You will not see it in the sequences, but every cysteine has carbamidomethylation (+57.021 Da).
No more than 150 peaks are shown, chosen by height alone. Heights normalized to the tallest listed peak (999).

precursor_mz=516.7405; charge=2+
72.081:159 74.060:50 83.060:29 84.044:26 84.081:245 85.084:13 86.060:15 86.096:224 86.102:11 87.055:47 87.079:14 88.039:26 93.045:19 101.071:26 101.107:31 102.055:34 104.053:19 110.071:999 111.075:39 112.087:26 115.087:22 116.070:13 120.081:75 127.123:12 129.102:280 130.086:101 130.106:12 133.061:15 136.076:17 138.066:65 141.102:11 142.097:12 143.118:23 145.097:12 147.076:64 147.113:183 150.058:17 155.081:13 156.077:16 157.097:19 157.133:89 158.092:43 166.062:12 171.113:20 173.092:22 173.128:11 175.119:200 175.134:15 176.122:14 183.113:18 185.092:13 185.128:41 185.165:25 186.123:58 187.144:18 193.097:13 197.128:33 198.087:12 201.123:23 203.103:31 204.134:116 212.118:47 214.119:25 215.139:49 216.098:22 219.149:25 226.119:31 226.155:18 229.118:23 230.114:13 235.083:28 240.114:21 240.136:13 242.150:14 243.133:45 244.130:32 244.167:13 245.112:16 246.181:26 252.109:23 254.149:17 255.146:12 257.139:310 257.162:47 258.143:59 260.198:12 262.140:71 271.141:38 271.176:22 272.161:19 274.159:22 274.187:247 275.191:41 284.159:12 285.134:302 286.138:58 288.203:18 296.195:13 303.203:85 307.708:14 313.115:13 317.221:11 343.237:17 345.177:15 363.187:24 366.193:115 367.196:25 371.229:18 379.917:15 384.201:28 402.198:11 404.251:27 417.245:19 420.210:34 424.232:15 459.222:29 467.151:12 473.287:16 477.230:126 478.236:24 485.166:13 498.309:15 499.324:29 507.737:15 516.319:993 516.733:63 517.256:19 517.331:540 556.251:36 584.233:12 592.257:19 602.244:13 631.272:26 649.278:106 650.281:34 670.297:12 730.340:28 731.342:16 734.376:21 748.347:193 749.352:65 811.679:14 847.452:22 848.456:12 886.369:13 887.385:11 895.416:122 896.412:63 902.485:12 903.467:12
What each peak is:
147.113  y1 +K
262.140  y2 +D
363.187  y3 +T
420.210  y4 +G
477.230  y5 +G
592.257  y6 +D
649.278  y7 +G
748.347  y8 +V
895.416  y9 +F
285.134  b2 +HF
384.201  b3 +V
556.251  b5 +GD
670.297  b7 +GG
886.369  b9 +TD
129.102  y1-H2O
130.086  y1-NH3
244.130  y2-H2O
245.112  y2-NH3
345.177  y3-H2O
402.198  y4-H2O
459.222  y5-H2O
230.114  y5-H2O(2+)
631.272  y7-H2O
730.340  y8-H2O
366.193  b3-H2O
257.139  a2
507.737  p-H2O(2+)
157.097  internal-VG
198.087  internal-GGT-H2O
216.098  internal-GGT
72.081  imm V
74.060  imm T
84.081  imm K-NH3
88.039  imm D
101.107  imm K
110.071  imm H
120.081  imm F
85.084  imm K-NH3+i
111.075  imm H+i
130.106  y1-H2O+i
258.143  a2+i
286.138  b2+i
367.196  b3-H2O+i
478.236  y5+i
650.281  y7+i
731.342  y8-H2O+i
749.352  y8+i
896.412  y9+i
Best candidate: HFVGDGGTDK
Confidence: 99%
Molecular formula: C44H65N13O16 | Mass error: -0.8 ppm | Intensity explained: 48% | Backbone bonds with an ion: 9 of 9 | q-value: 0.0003

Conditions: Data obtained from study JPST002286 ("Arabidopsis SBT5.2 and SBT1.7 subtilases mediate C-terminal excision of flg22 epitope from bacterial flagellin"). The digest was prepared with trypsin. Spectra were recorded on Q Exactive using HCD fragmentation.